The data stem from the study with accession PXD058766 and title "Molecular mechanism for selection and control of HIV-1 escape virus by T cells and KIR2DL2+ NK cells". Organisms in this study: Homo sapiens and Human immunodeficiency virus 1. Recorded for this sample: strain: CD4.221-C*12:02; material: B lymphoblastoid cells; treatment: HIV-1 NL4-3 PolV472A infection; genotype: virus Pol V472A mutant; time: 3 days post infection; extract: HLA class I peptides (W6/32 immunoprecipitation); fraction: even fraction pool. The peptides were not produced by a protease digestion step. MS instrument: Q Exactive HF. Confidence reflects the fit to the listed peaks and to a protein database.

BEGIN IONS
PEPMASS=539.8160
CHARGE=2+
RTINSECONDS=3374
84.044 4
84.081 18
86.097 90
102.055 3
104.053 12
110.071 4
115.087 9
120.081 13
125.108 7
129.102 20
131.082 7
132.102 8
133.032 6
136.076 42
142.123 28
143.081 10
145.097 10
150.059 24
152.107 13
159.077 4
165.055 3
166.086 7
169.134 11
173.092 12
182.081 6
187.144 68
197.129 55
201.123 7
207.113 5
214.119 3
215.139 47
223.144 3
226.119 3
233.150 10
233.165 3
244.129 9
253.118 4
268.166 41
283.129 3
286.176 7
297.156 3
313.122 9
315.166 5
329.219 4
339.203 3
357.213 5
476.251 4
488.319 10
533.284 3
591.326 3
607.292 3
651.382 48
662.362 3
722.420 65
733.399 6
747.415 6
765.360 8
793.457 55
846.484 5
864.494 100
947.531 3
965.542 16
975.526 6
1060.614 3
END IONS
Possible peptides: {"LTAAAYRVTL": "confident, 99%"}
Modifications: none
Elemental formula: C49H83N13O14
Calculated mass: 1077.6182 Da
Matched intensity: 74%
Backbone bonds with an ion: 9 of 9
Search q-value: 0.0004
Protein: NADH dehydrogenase [ubiquinone] 1 alpha subcomplex subunit 11 (NDUFA11, Q86Y39)
Species: Homo sapiens
Measured neutral mass: 1077.617 Da
Order taken from the database: none
Peak assignments: y8 at 864.494, imm. L/I at 86.097, a2 at 187.144, y6 at 722.420, y7 at 793.457, b2-H2O at 197.129, y5 at 651.382, b2 at 215.139, imm. Y at 136.076, b3-H2O at 268.166, y9 at 965.542, int TA at 173.092, int AA at 143.081, y4 at 488.319, int TA-CO at 145.097, y2 at 233.150, int TAA at 244.129, int AA-CO at 115.087, y1 at 132.102, int VT at 201.123, b3 at 286.176, b7 at 747.415, int TAAA at 315.166, b4 at 357.213, b8 at 846.484, a4 at 329.219, b4-H2O at 339.203, int TAA-H2O at 226.119, b9 at 947.531, int AAA at 214.119